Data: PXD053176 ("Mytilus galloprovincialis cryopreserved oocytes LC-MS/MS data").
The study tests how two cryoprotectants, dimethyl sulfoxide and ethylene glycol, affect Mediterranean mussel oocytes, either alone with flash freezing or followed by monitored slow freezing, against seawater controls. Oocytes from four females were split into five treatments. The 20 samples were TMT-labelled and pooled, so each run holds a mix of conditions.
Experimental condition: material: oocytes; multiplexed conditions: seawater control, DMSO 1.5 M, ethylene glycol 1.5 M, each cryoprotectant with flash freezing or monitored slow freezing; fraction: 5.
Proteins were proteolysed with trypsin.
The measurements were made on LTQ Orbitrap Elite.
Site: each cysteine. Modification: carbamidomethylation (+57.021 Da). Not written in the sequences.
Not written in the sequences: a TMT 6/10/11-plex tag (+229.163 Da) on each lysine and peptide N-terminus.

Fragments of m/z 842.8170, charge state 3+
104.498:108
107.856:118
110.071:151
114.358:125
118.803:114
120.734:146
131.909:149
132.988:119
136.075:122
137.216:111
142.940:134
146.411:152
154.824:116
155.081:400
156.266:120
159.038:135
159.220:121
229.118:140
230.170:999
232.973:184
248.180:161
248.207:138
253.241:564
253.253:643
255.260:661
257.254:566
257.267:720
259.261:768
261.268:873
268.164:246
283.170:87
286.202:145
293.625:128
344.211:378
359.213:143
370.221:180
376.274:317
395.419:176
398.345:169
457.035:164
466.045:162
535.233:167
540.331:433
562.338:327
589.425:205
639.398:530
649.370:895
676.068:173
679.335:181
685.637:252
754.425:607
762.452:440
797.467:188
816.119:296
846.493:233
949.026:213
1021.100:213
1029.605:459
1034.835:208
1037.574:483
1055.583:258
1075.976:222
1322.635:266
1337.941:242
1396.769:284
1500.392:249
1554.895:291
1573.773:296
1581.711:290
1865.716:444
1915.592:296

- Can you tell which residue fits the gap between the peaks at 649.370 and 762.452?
  Gap of 113.082 observed, consistent with residue mass 113.084 for leucine or isoleucine (L/I).

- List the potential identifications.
  NPVVDSLTIIDTPGILSGEK
Reliability: 99%

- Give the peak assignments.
  230.170 intact tag, 649.370 y4, 754.425 b5, 639.398 b4, 1037.574 b8-H2O, 1029.605 y8, 762.452 y5, 540.331 b3, 344.211 b1, 562.338 y3, 376.274 y1, 1554.895 y13-H2O, 1396.769 b11, 1055.583 b8, 268.164 internal PGI